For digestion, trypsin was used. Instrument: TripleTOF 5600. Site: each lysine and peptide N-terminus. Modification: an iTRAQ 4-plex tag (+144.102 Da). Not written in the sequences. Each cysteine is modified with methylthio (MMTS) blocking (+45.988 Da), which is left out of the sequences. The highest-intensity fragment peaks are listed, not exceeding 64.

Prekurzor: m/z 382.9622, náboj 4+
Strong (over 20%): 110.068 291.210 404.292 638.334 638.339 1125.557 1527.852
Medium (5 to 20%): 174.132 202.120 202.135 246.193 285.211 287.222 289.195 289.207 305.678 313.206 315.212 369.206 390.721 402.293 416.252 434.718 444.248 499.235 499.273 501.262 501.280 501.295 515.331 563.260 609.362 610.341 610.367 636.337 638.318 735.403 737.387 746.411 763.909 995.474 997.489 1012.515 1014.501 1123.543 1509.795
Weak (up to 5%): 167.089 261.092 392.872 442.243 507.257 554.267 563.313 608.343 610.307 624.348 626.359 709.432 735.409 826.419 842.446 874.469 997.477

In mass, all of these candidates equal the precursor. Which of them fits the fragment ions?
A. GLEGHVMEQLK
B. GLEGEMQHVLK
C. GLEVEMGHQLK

A; GLEGHVMEQLK. Matched b and y fragment ions: 9 for A, 6 for B and 6 for C.

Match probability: 0.99
Explained peaks:
b1: 202.135
a2: 287.222
y1: 291.210
b2: 315.212
b6^2: 369.206
y2: 404.292
b4: 501.280
y3-NH3: 515.331
b9-H2O^2: 554.267
a5: 610.341
b5: 638.339
y6-NH3: 874.469
b8: 997.489
b9: 1125.557